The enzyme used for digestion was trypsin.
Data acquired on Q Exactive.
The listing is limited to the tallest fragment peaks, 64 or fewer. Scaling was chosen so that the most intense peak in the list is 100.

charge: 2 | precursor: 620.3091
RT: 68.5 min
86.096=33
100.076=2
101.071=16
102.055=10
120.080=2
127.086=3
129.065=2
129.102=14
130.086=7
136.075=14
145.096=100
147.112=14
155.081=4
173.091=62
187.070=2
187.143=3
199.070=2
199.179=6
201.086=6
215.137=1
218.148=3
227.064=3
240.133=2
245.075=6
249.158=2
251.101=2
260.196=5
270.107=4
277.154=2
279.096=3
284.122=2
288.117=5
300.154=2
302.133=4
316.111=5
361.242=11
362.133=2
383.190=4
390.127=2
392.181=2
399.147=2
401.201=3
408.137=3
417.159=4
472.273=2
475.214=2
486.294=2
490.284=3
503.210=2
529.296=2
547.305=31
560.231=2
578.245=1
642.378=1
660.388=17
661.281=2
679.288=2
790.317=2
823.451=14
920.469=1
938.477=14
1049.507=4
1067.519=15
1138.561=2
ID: TAEDYLGETIK (99%)
Modifications: none
Molecular formula: C54H86N12O21
Bonds covered: 10 of 10
Observed mass: 1238.604 Da
Annotated peaks: {"145.096": "a2", "173.091": "b2", "86.096": "Imm-L/I", "547.305": "y5", "660.388": "y6", "1067.519": "y9", "129.102": "y1-18", "938.477": "y8", "136.075": "Imm-Y", "823.451": "y7", "147.112": "y1", "361.242": "y3", "102.055": "Imm-E", "130.086": "y1-17", "245.075": "internal ED", "201.086": "internal AE", "288.117": "internal GET", "316.111": "internal AED", "260.196": "y2", "417.159": "b4", "1049.507": "y9-18", "302.133": "b3", "155.081": "b2-18", "270.107": "internal GET-18", "408.137": "internal EDY", "279.096": "internal DY", "227.064": "internal ED-18", "187.143": "internal TI-28", "490.284": "y4", "401.201": "internal LGET", "390.127": "internal EDY-18", "249.158": "internal YL-28", "1138.561": "y10", "529.296": "y5-18", "251.101": "internal DY-28", "399.147": "b4-18", "284.122": "b3-18", "392.181": "internal DYL", "187.070": "internal GE", "277.154": "internal YL", "300.154": "internal LGE", "472.273": "y4-18", "215.137": "internal TI", "642.378": "y6-18", "920.469": "y8-18"}